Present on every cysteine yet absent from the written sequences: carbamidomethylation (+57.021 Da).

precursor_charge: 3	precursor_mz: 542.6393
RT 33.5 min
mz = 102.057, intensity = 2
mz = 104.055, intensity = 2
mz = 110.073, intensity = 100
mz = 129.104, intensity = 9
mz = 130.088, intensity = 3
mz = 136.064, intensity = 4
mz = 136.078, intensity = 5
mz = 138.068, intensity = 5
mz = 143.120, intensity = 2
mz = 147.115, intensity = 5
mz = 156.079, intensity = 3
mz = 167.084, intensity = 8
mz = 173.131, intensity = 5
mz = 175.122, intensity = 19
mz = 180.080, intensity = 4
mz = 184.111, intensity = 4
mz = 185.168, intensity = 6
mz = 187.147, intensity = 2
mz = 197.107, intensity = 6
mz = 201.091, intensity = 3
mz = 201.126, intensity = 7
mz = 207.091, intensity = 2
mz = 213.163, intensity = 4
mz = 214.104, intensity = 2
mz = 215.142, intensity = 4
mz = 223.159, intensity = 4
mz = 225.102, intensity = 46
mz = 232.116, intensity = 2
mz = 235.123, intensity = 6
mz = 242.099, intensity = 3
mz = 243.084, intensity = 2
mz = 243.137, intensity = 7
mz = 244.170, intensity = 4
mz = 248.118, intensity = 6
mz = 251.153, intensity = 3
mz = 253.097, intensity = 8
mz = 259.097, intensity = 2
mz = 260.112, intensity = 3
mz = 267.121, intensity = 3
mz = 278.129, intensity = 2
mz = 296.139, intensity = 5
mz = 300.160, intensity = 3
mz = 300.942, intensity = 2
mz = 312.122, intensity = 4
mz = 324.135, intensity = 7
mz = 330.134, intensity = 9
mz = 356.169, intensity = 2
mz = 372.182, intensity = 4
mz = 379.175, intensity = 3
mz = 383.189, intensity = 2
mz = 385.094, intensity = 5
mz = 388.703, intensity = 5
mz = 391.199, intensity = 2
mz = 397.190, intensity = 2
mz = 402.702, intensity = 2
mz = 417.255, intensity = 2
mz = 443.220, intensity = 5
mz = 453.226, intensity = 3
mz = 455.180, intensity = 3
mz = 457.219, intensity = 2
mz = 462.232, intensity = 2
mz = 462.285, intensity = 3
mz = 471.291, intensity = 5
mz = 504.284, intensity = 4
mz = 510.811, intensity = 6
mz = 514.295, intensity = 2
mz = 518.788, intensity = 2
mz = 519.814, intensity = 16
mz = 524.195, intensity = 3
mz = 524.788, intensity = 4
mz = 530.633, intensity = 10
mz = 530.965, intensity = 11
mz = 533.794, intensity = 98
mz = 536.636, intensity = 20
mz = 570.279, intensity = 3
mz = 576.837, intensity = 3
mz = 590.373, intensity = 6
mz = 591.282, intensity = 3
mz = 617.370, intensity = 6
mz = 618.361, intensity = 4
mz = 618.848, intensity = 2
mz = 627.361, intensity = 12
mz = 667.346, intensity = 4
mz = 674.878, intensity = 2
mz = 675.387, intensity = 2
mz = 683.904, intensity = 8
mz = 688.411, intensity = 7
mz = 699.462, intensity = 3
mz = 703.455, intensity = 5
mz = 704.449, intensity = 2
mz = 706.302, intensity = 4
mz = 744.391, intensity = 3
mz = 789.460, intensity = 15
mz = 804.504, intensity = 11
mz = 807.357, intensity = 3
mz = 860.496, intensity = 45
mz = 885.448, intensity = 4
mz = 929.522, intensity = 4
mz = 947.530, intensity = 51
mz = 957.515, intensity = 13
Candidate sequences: {"QMITNPHTISSIKR": 0.99}
Modifications: none | Monoisotopic mass: 1624.8719 Da | Matched intensity: 31% | Protein's organism: Brochothrix thermosphacta | Precursor neutral mass: 1624.896 Da | Residues the ladder does not order: Q1-M2, S10-K13
Peak assignments: y1 (175.122) | y5 (590.373) | y6 (703.455) | y7 (804.504) | y8++ (471.291) | y9++ (519.814) | y10++ (576.837) | y11++ (627.361) | y12++ (683.904) | b2 (260.112) | b8++ (462.232) | y8-H2O++ (462.285) | y9-H2O++ (510.811) | y11-H2O++ (618.361) | y11-NH3++ (618.848) | y12-NH3++ (675.387) | b2-H2O (242.099) | b2-NH3 (243.084) | b3-NH3 (356.169) | b4-NH3 (457.219) | b5-H2O (570.279) | b7-H2O++ (402.702) | b8-H2O++ (453.226) | a2 (232.116) | parent-H2O+++ (536.636) | imm M (104.055) | imm H (110.073)
Likely interfering peptide: HSATASLLER (2+), giving b2 (225.102) | b3 (296.139) | b4 (397.190) | y3 (417.255) | y5 (617.370) | y6 (688.411) | y7 (789.460) | y8 (860.496) | y9 (947.530)

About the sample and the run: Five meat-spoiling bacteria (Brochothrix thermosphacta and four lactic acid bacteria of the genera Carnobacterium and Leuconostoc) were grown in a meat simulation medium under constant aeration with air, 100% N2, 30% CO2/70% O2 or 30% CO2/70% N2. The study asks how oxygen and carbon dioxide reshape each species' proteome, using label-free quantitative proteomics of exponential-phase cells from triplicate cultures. The sample: material: bacterial cells; medium: meat simulation medium; time: exponential growth phase. Cleaved with trypsin. Tandem mass spectra were obtained on Q Exactive HF-X by means of HCD fragmentation.